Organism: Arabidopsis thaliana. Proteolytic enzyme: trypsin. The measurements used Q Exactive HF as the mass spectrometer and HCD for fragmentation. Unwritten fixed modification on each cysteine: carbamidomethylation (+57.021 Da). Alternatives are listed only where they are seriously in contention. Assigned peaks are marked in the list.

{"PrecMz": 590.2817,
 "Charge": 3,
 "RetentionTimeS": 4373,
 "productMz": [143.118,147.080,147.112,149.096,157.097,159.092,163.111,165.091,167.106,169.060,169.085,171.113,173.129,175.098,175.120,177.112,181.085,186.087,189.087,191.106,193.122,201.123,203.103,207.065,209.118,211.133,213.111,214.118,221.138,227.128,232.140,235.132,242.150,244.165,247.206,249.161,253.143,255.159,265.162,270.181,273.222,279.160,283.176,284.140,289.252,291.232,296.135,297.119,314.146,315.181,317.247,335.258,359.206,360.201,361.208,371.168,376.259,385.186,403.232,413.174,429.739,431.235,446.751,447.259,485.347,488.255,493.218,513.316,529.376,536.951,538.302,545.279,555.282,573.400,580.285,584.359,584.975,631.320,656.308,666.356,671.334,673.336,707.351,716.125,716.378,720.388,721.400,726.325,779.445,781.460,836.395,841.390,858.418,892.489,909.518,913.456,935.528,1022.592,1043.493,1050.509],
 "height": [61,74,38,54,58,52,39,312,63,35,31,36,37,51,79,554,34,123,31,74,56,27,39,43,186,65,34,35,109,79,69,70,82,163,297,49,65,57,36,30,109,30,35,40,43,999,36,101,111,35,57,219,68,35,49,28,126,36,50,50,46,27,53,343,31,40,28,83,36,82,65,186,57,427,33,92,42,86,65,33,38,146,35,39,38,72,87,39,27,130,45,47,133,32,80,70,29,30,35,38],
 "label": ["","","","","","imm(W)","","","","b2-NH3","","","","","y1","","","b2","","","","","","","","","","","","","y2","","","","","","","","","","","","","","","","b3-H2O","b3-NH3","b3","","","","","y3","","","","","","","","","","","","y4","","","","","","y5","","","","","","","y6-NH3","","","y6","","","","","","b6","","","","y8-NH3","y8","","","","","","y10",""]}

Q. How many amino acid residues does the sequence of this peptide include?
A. 16 residues in total.

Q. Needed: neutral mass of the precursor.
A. 1767.823 Da, obtained as 3 × (m/z − 1.00728).

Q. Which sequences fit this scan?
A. QGQPWEGQGQQGQQGR
Posterior probability: 90%